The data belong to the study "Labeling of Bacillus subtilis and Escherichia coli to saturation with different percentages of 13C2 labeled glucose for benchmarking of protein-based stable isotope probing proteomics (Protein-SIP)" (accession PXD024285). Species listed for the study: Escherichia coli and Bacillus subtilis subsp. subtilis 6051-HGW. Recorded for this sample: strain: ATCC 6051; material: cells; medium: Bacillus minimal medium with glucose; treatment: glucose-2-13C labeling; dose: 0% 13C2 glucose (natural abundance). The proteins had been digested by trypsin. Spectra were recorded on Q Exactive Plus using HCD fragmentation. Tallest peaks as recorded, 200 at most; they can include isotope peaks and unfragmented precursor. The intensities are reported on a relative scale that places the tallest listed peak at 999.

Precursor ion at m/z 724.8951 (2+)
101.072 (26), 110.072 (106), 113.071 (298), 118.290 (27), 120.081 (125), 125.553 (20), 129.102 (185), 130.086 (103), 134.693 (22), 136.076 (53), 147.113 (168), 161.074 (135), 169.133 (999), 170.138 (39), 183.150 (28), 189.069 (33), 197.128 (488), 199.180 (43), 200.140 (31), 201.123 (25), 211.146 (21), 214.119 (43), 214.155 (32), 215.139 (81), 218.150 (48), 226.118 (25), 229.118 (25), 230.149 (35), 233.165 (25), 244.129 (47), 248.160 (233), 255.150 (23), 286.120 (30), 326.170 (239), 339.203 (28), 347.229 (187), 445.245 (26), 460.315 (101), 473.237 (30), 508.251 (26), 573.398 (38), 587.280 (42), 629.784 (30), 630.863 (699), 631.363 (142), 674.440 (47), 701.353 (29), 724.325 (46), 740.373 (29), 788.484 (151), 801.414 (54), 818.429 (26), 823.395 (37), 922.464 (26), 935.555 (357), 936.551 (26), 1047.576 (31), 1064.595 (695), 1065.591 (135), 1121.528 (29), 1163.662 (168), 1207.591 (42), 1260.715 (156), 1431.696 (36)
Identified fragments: 147.113 -> y1 | 248.160 -> y2 | 347.229 -> y3 | 460.315 -> y4 | 573.398 -> y5 | 674.440 -> y6 | 788.484 -> y7 | 935.555 -> y8 | 1064.595 -> y9 | 1163.662 -> y10 | 1260.715 -> y11 | 630.863 -> y11++ | 189.069 -> b2 | 286.120 -> b3 | 129.102 -> y1-H2O | 130.086 -> y1-NH3 | 230.149 -> y2-H2O | 1047.576 -> y9-NH3 | 161.074 -> a2 | 169.133 -> int. PV-CO | 197.128 -> int. PV | 201.123 -> int. VT | 215.139 -> int. TL | 229.118 -> int. VE | 326.170 -> int. PVE | 473.237 -> int. PVEF | 587.280 -> int. PVEFN | 120.081 -> Imm-F | 170.138 -> int. PV-CO iso1 | 631.363 -> y11++ iso1 | 936.551 -> y8 iso1 | 1065.591 -> y9 iso1
Candidates, best first:
1) GMPVEFNTLIVTK [0.99]
Molecular formula: C66H109N15O19S | Calculated mass: 1447.7745 Da | Mass error: +0.8 ppm | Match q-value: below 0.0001 | From protein: Uncharacterized protein YtmB (ytmB, O34365) | Neutral mass: 1447.776 Da | Stretches of unproven order: G1-M2